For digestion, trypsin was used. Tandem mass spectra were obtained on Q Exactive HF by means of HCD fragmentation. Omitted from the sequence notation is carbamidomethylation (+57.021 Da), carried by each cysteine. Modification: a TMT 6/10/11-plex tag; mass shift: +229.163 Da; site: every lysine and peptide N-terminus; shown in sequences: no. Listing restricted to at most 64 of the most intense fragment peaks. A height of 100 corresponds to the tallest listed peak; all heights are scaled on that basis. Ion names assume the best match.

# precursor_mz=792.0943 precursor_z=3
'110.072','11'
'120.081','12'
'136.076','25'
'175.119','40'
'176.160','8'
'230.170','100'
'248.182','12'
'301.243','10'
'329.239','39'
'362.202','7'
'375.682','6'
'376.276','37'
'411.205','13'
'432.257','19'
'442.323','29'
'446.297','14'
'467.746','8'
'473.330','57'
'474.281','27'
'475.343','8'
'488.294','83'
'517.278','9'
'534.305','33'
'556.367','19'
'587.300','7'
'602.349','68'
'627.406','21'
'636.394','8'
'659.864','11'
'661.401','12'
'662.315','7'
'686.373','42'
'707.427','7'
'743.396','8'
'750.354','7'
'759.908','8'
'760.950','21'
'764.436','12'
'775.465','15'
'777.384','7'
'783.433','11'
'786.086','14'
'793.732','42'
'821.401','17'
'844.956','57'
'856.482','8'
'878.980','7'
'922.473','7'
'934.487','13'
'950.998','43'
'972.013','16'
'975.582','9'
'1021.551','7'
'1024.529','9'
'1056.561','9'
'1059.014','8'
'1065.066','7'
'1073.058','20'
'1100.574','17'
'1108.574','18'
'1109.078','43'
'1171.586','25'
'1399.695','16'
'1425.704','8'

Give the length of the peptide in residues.
18 residues in total.

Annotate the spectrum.
175.12	y1 +R
432.26	y4 +VSA
975.58	y7 +KGE
488.29	y7(2+)
602.35	y9(2+) +ID
659.86	y10(2+) +D
759.91	y12(2+) +AE
844.96	y14(2+) +GL
951.00	y16(2+) +PD
1024.53	y17(2+) +F
686.37	b4
743.40	b5 +G
856.48	b6 +L
1056.56	b8 +AE
1171.59	b9 +D
1399.70	b11 +ID
878.98	b12(2+) +K
972.01	b14(2+) +GE
1021.55	b15(2+) +V
1065.07	b16(2+) +S
1100.57	b17(2+) +A
446.30	a2
786.09	prec-H2O(3+)
120.08	Imm-F
230.17	whole tag

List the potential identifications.
PFPDGLAEDIDKGEVSAR
Certainty: 0.99

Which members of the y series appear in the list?
y1, y4, y7, y9, y10, y12, y14, y16 and y17.

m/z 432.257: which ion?
It is y4 at m/z 432.257: the last 4 residues (VSAR), charge 1+.